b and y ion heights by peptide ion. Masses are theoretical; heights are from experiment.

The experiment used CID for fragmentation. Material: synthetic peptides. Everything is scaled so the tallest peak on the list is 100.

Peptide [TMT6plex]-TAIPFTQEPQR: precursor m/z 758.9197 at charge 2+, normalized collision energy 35
1002.500 / 100.0 [y8]; 515.339 / 48.0 [b3]; 402.255 / 37.0 [b2]; 1117.609 / 24.0 [b8]; 400.230 / 18.0 [y3]
1186.621 / 12.0 [y10]; 331.218 / 10.0 [b1]; 1115.584 / 10.0 [y9]; 303.178 / 3.0 [y2]; 988.567 / 3.0 [b7]
1342.720 / 3.0 [b10]; 529.273 / 2.0 [y4]; 860.508 / 2.0 [b6]; 905.448 / 2.0 [y7]; 657.331 / 1.0 [y5]

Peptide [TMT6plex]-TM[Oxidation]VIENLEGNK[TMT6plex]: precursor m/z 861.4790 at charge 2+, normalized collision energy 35
547.340 / 100.0 [y3]; 676.383 / 50.0 [y4]; 903.510 / 50.0 [y6]; 1032.552 / 50.0 [y7]; 1145.636 / 50.0 [y8]
1175.618 / 50.0 [b8]; 376.276 / 25.0 [y1]; 690.406 / 25.0 [b4]; 789.467 / 25.0 [y5]

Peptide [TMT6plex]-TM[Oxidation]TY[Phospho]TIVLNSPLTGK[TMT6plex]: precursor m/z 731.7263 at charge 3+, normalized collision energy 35
744.482 / 100.0 [y5]; 945.557 / 80.0 [y7]; 433.297 / 70.0 [y2]; 376.276 / 50.0 [y1]; 1135.531 / 45.0 [b7]
534.345 / 42.0 [y3]; 372.744 / 37.0 [y5 2+]; 831.514 / 33.0 [y6]; 473.282 / 24.0 [y7 2+]; 647.429 / 24.0 [y4]
1036.462 / 24.0 [b6]; 1248.615 / 23.0 [b8]; 529.824 / 21.0 [y8 2+]; 416.260 / 17.0 [y6 2+]; 686.424 / 14.0 [y11 2+]
1362.658 / 12.0 [b9]; 822.331 / 10.0 [b4]; 1449.690 / 10.0 [b10]; 1058.641 / 7.0 [y8]; 858.463 / 6.0 [y13 2+]
923.378 / 6.0 [b5]; 478.253 / 5.0 [b2]; 579.301 / 5.0 [b3]; 931.980 / 5.0 [y14 2+]; 635.900 / 4.0 [y10 2+]
807.939 / 4.0 [y12 2+]; 331.218 / 2.0 [b1]; 1270.793 / 1.0 [y10]

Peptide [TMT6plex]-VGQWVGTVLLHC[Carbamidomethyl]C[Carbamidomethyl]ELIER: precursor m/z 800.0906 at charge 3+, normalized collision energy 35
1116.492 / 100.0 [y8]; 979.434 / 85.0 [y7]; 558.750 / 56.0 [y8 2+]; 700.398 / 51.0 [b4]; 1282.772 / 40.0 [b10]
1169.688 / 34.0 [b9]; 1056.604 / 33.0 [b8]; 1229.577 / 33.0 [y9]; 819.403 / 27.0 [y6]; 991.513 / 24.0 [b15 2+]
1112.576 / 24.0 [b17 2+]; 934.971 / 23.0 [b14 2+]; 957.536 / 21.0 [b7]; 710.419 / 19.0 [b11 2+]; 514.319 / 18.0 [b3]
1048.055 / 16.0 [b16 2+]; 615.292 / 15.0 [y9 2+]; 1342.661 / 15.0 [y10]; 530.330 / 14.0 [y4]; 856.488 / 14.0 [b6]
771.892 / 12.0 [y12 2+]; 1035.517 / 12.0 [y17 2+]; 790.434 / 10.0 [b12 2+]; 671.834 / 8.0 [y10 2+]; 659.372 / 7.0 [y5]
721.368 / 7.0 [y11 2+]; 870.450 / 6.0 [b13 2+]; 849.937 / 5.0 [y14 2+]; 942.977 / 5.0 [y15 2+]; 1441.729 / 5.0 [y11]
417.246 / 4.0 [y3]; 1599.798 / 4.0 [y13]; 304.162 / 3.0 [y2]; 329.239 / 3.0 [b1]; 386.260 / 3.0 [b2]
490.220 / 2.0 [y7 2+]; 1419.831 / 2.0 [b11]; 1007.006 / 1.0 [y16 2+]

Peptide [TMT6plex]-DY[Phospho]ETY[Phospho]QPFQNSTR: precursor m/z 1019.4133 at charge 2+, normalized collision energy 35
849.421 / 100.0 [y7]; 1189.405 / 75.0 [b6]; 977.480 / 31.0 [y8]; 588.227 / 22.0 [b2]; 717.269 / 21.0 [b3]
1433.526 / 20.0 [b8]; 376.688 / 15.0 [y6 2+]; 605.300 / 15.0 [y5]; 345.197 / 14.0 [b1]; 1061.347 / 14.0 [b5]
1321.557 / 14.0 [y10]; 477.242 / 12.0 [y4]; 847.318 / 12.0 [y12 2+]; 1693.630 / 11.0 [y12]; 1561.585 / 10.0 [b9]
1675.628 / 9.0 [b10]; 1220.510 / 8.0 [y9]; 818.317 / 7.0 [b4]; 752.369 / 6.0 [y6]; 363.199 / 4.0 [y3]
1450.600 / 3.0 [y11]; 489.244 / 2.0 [y8 2+]; 1286.458 / 2.0 [b7]; 1863.708 / 2.0 [b12]; 661.282 / 1.0 [y10 2+]

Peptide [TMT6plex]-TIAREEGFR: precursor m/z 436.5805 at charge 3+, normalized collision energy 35
567.311 / 100.0 [b8 2+]; 379.209 / 96.4 [y3]; 465.266 / 92.9 [b6 2+]; 493.777 / 92.9 [b7 2+]; 336.224 / 65.5 [b4 2+]
637.294 / 53.6 [y5]; 444.302 / 52.4 [b2]; 508.251 / 50.0 [y4]; 515.339 / 48.8 [b3]; 175.119 / 34.5 [y1]
400.745 / 29.8 [b5 2+]; 489.262 / 25.0 [y8 2+]; 331.218 / 22.6 [b1]; 322.187 / 19.0 [y2]; 397.201 / 7.1 [y6 2+]
190.108 / 2.4 [y3 2+]; 986.547 / 2.4 [b7]; 977.516 / 1.2 [y8]

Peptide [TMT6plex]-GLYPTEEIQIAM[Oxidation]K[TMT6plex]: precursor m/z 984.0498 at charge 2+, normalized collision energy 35
563.339 / 100.0 [b3]; 1404.761 / 79.0 [y10]; 400.276 / 39.0 [b2]; 1373.751 / 28.0 [b10]; 1019.525 / 27.0 [b7]
890.482 / 23.0 [b6]; 1260.667 / 23.0 [b9]; 1444.788 / 22.0 [b11]; 1132.609 / 21.0 [b8]; 594.348 / 20.0 [y3]
376.276 / 18.0 [y1]; 1567.824 / 15.0 [y11]; 1077.618 / 14.0 [y7]; 835.491 / 13.0 [y5]; 707.432 / 12.0 [y4]
948.575 / 12.0 [y6]; 523.311 / 8.0 [y2]; 1591.824 / 7.0 [b12]; 287.192 / 6.0 [b1]; 761.440 / 6.0 [b5]
1206.660 / 5.0 [y8]; 1307.708 / 4.0 [y9]; 702.884 / 3.0 [y10 2+]; 660.392 / 2.0 [b4]; 1680.908 / 2.0 [y12]

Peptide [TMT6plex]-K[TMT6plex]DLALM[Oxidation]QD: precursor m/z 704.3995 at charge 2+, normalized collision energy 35
500.334 / 100.0 [b5 2+]; 573.852 / 79.2 [b6 2+]; 637.881 / 54.2 [b7 2+]; 443.792 / 50.0 [b4 2+]; 999.660 / 45.8 [b5]
886.576 / 37.5 [b4]; 587.428 / 25.0 [b1]; 409.139 / 16.7 [y3]; 815.539 / 16.7 [b3]; 1146.696 / 12.5 [b6]
262.103 / 8.3 [y2]; 522.223 / 8.3 [y4]; 706.344 / 8.3 [y6]; 593.260 / 4.2 [y5]

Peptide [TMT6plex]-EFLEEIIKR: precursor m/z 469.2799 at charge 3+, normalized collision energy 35
416.298 / 100.0 [y3]; 619.365 / 81.6 [b3]; 748.408 / 72.4 [b4]; 329.716 / 61.9 [y5 2+]; 506.281 / 60.5 [b2]
529.382 / 60.5 [y4]; 658.425 / 52.6 [y5]; 877.450 / 44.7 [b5]; 450.779 / 40.8 [y7 2+]; 303.214 / 39.5 [y2]
265.195 / 35.5 [y4 2+]; 175.119 / 32.9 [y1]; 394.237 / 22.4 [y6 2+]; 787.467 / 15.8 [y6]; 616.360 / 14.5 [b8 2+]
359.213 / 11.8 [b1]; 524.313 / 6.6 [y8 2+]; 990.535 / 6.6 [b6]; 1103.619 / 3.9 [b7]; 208.653 / 2.6 [y3 2+]

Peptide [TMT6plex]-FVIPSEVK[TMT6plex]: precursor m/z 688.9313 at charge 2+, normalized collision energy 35
788.472 / 100.0 [y5]; 589.391 / 63.0 [b3]; 476.307 / 51.0 [b2]; 901.556 / 24.0 [y6]; 377.239 / 21.0 [b1]
475.344 / 16.0 [y2]; 902.518 / 15.0 [b6]; 1000.624 / 14.0 [y7]; 376.276 / 11.0 [y1]; 1001.587 / 10.0 [b7]
604.387 / 3.0 [y3]

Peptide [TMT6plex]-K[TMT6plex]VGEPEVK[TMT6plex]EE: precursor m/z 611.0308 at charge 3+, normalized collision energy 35
436.784 / 100.0 [b4 2+]; 959.525 / 55.0 [y6]; 549.832 / 24.0 [b6 2+]; 872.561 / 23.0 [b4]; 733.429 / 19.0 [y4]
480.266 / 15.0 [y6 2+]; 634.361 / 15.0 [y3]; 372.263 / 13.0 [b3 2+]; 294.218 / 7.0 [b1 2+]; 343.752 / 7.0 [b2 2+]
485.310 / 7.0 [b5 2+]; 599.366 / 6.0 [b7 2+]; 587.428 / 5.0 [b1]; 686.497 / 5.0 [b2]; 862.472 / 5.0 [y5]
1145.589 / 5.0 [y8]; 743.518 / 3.0 [b3]; 777.995 / 3.0 [b8 2+]; 1098.656 / 3.0 [b6]; 1197.724 / 3.0 [b7]
1244.657 / 3.0 [y9]; 842.516 / 2.0 [b9 2+]; 1088.567 / 2.0 [y7]